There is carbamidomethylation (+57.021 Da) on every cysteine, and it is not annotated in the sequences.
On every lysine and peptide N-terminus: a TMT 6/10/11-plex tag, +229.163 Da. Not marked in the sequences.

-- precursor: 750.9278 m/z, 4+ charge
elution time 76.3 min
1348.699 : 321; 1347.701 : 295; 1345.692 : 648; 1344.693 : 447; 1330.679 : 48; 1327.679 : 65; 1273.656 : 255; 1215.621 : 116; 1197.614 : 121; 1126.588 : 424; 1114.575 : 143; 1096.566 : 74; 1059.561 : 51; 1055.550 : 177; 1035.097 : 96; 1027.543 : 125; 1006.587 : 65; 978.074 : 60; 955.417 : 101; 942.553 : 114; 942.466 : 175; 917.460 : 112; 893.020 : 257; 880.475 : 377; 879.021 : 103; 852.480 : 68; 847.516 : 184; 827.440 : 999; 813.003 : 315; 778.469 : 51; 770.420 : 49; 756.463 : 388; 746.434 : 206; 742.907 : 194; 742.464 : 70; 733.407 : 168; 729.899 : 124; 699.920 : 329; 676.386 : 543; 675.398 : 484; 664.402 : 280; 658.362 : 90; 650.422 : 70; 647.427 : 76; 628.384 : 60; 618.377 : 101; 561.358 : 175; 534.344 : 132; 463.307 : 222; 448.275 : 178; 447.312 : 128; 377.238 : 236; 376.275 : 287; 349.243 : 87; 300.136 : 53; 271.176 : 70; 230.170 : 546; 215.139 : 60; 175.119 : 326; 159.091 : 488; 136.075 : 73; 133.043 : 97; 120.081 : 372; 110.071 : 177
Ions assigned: y1 376.275; y2 447.312; y3 561.358; y4 618.377; y5 675.398; y6 746.434; b4 628.384; b8^2+ 664.402; b9^2+ 699.920; b10^2+ 756.463; b11^2+ 813.003; b12^2+ 893.020; b13^2+ 942.553; b14^2+ 978.074; b15^2+ 1006.587; b16^2+ 1035.097; imm C(cam) 133.043; imm W 159.091; whole tag 230.170
Proposed sequence: LLGDQKVDAILCVAGGWAGGNAK
Probability correct: 0.99
Molecular formula: C125[13C]12H225N32[15N]3O37S
Source protein: Dihydropteridine reductase (Qdpr, Q8BVI4)
Location: 71-93
Residues the ladder does not order: L1-D4, Q5-D8
Another precursor seems to contribute: FALDGFFSTIR, charge 2, m/z 751.91; its peaks: y1 175.119; b2 448.275; b4 676.386; b5 733.407; y6 770.420; y7 827.440; b6 880.475; y8 942.466; b7 1027.543; y9 1055.550; b8 1114.575; y10 1126.588; b9 1215.621

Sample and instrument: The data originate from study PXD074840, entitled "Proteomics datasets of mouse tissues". The sample was obtained from Mus musculus. Experimental condition: strain: C57BL/6N; sex: male and female mixed in TMT set. The digest was prepared with trypsin. The spectra come from Orbitrap Exploris 240, and fragmentation was by HCD.